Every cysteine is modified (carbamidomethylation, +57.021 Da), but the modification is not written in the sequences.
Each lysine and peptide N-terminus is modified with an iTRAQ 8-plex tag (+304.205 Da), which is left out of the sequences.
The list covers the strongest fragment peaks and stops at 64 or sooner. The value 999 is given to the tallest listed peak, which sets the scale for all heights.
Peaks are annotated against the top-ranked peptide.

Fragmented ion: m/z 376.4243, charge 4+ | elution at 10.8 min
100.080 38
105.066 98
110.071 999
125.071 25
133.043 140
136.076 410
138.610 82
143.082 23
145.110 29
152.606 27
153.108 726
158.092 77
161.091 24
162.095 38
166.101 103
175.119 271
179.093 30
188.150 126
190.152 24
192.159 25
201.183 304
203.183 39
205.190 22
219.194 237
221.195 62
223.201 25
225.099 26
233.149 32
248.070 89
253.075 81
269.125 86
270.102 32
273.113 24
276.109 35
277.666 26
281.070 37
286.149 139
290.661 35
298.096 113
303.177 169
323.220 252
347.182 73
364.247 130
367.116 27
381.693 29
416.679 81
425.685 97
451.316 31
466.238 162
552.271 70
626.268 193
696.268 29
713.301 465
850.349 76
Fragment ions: 175.119 is y_1, 303.177 is y_2, 466.238 is y_3, 626.268 is y_4, 713.301 is y_5, 850.349 is y_6, 425.685 is y_6^2, 158.092 is y_1-17, 286.149 is y_2-17, 696.268 is y_5-17, 416.679 is y_6-18^2, 225.099 is internal-HS, 248.070 is internal-SC, 270.102 is internal-CH-28, 298.096 is internal-CH, 110.071 is imm(H), 133.043 is imm(C(cam)), 136.076 is imm(Y)
ID: TSCHSCYQR
Match probability: 0.99
Lower-ranked matches: none
Precursor mass error: -1.9 ppm | Matched intensity: 54% | Precursor neutral mass: 1501.668 Da

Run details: The proteins had been digested by trypsin. Instrument = Q Exactive.